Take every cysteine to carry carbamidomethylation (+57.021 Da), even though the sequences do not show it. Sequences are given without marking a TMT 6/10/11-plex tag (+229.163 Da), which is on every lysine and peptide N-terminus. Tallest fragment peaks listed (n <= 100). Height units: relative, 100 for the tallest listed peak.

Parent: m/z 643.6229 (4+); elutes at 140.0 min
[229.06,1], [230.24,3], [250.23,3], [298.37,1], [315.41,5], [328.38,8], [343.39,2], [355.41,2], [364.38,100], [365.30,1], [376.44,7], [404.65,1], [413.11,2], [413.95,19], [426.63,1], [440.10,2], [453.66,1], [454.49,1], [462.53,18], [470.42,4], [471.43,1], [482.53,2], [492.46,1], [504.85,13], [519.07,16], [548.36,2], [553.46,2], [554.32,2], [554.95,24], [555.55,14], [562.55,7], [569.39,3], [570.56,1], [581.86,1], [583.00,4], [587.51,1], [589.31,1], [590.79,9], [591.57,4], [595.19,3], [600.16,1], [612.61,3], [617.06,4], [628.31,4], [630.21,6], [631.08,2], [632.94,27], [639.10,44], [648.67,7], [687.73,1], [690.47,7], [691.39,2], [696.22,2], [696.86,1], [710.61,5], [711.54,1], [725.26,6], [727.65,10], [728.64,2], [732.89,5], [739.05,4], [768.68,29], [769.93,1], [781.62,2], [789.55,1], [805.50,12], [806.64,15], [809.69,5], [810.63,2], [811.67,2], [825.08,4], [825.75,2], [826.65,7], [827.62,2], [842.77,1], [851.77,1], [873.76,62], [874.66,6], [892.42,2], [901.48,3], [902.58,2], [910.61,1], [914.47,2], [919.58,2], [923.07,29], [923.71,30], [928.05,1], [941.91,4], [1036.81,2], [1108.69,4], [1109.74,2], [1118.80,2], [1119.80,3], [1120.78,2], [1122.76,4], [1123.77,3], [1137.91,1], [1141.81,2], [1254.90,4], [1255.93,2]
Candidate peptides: not identified
Neutral mass: 2570.462 Da

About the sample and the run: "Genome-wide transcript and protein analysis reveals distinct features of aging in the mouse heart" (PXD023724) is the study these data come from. organism=Mus musculus. Recorded for this sample: strain: Diversity Outbred; material: heart; mixed in run: 10 mice of ages 6, 12 and 18 months, both sexes. The proteins had been digested by trypsin. Instrument and fragmentation method: Orbitrap Fusion, CID. Fragment tolerance: 0.5 m/z.